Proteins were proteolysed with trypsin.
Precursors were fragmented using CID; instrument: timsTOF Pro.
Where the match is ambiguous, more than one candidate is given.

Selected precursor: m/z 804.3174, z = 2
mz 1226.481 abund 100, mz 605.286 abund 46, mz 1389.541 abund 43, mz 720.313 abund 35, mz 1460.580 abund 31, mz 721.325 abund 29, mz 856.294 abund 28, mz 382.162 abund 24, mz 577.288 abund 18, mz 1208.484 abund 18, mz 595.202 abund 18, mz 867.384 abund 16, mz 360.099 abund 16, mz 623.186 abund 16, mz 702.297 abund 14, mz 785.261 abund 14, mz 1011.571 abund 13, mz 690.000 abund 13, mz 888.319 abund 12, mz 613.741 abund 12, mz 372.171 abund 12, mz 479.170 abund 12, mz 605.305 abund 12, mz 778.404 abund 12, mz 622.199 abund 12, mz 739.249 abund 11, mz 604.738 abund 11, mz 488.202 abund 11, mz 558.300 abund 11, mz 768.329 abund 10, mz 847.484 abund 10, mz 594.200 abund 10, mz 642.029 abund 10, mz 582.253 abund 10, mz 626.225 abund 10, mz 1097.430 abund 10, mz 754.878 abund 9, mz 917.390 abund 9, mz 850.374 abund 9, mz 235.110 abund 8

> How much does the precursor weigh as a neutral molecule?
Computed: 1606.620 Da. Method: (m/z − 1.00728) × 2.

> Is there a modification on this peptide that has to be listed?
No.

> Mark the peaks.
y3 = 382.162; y5 = 626.225; y7 = 888.319; b6 = 605.286; b7 = 720.313; b8 = 867.384; b10 = 1097.430; b11 = 1226.481; b12 = 1389.541; b13 = 1460.580; b5-H2O = 488.202; b7-H2O = 702.297; b11-H2O = 1208.484; DDE internal = 360.099

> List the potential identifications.
YGLDGVDFDDEYAE (confident)

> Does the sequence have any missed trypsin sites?
Count: 0.

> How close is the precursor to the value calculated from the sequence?
The theoretical value, m/z 804.3228, yields a relative error of -6.8 ppm.

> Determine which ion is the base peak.
m/z 1226.481 is b11: the first 11 residues (YGLDGVDFDDE), charge 1+.

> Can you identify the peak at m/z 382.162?
The annotation at m/z 382.162 is y3, which stands for the last 3 residues (YAE), charge 1+.